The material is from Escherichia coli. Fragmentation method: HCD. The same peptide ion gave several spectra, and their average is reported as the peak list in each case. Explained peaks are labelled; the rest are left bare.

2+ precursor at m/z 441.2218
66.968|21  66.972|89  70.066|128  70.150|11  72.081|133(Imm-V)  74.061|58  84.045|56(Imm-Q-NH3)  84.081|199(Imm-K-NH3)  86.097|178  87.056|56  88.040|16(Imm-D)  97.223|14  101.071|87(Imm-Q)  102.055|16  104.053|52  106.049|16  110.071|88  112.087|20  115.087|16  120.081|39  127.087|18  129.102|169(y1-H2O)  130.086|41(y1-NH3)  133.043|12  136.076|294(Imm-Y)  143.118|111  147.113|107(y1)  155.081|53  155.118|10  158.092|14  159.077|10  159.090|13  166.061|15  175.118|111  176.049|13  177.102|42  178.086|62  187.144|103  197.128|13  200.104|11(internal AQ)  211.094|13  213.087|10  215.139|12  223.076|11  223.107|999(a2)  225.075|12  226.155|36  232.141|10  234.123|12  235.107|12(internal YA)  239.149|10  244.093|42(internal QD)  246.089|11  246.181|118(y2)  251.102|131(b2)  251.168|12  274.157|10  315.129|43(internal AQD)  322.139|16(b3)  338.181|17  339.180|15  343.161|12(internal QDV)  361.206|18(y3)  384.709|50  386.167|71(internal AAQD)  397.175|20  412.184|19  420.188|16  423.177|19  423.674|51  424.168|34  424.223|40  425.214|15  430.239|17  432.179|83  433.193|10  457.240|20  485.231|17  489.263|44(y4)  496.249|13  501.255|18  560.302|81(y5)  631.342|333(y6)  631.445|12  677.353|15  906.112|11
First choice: SYAAQDVK, probability 99%
Molecular formula: C38H60N10O14; Calculated mass: 880.4290 Da; Source protein: RNase E specificity factor CsrD (csrD, P13518); Position in protein: 222-229